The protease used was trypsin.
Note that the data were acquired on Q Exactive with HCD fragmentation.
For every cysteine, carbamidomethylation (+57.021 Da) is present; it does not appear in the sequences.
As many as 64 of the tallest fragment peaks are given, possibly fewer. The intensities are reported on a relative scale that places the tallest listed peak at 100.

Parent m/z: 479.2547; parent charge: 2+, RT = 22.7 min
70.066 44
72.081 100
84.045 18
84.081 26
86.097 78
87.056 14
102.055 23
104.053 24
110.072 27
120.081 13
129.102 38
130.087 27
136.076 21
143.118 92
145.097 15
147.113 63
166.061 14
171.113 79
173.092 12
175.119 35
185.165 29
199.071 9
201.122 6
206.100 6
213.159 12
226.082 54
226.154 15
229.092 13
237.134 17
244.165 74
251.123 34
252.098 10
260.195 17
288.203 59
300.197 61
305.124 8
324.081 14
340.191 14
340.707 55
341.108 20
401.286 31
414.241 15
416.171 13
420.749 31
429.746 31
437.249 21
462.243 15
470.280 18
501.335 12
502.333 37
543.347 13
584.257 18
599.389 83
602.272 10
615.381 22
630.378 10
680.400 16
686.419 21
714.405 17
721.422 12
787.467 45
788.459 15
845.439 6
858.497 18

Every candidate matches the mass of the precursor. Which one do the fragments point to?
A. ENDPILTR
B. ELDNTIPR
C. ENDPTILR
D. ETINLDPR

Option: C; peptide: ENDPTILR. The b and y ions that match come to 5 for A, 1 for B, 7 for C and 1 for D.

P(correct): 0.99
Marked peaks: y1 = 175.119, y2 = 288.203, y3 = 401.286, y4 = 502.333, y5 = 599.389, y5 2+ = 300.197, y6 = 714.405, b2-H2O = 226.082, b3-H2O = 341.108, a1 = 102.055, imm. P = 70.066, imm. E-H2O = 84.045, imm. L/I = 86.097, imm. N = 87.056
Probable second peptide in the scan: VATANQLLK, charge 2, m/z 479.29; its peaks: y1 = 147.113, b2 = 171.113, y2 = 260.195, y4 = 501.335, y5 = 615.381, y6 = 686.419, y7 = 787.467, y8 = 858.497